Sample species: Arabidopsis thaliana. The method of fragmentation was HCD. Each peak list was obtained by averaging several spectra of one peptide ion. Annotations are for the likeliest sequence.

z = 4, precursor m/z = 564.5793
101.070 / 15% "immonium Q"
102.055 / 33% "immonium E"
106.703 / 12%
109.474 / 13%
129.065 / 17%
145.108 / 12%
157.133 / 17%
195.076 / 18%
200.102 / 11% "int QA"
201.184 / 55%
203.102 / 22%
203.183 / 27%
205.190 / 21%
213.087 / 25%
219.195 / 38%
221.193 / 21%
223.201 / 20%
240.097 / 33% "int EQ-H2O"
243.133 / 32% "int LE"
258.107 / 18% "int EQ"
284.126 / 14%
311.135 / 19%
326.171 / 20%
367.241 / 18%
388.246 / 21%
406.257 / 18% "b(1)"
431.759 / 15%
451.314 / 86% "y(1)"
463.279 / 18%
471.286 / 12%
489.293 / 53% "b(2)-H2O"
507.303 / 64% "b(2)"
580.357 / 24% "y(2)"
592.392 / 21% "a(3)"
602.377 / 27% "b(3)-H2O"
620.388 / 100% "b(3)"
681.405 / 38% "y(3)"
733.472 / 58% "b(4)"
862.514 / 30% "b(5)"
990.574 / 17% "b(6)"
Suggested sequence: [iTRAQ8plex]-TTLLEQALETAVTEK[iTRAQ8plex]
Match probability: 99%
Formula: C85[13C]14H171N23[15N]2O33; Monoisotopic mass: 2254.2882 Da; Species: Arabidopsis thaliana; Order taken from the database: A7-V12